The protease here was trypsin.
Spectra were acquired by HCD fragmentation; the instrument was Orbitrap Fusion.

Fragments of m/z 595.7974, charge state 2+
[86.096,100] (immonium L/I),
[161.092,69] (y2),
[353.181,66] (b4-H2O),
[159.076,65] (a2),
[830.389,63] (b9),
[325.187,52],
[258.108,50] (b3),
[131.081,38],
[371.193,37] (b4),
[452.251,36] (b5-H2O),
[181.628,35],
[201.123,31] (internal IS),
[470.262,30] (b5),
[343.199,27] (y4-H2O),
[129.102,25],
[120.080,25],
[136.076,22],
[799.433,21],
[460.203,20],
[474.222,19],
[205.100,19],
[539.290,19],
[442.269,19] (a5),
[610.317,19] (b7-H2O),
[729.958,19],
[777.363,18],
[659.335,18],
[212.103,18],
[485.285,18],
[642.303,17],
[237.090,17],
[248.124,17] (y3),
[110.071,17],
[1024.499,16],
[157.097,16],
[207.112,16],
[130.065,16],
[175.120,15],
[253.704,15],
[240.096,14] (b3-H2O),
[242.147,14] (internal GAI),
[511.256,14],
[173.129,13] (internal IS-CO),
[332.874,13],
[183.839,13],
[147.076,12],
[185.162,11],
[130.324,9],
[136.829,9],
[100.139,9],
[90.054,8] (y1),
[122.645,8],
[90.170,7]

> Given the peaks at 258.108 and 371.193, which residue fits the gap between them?
gap=113.085; residue=leucine or isoleucine (L/I); residue mass=113.084

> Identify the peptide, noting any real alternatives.
1. EGAIVSASDISAA: confident, 99%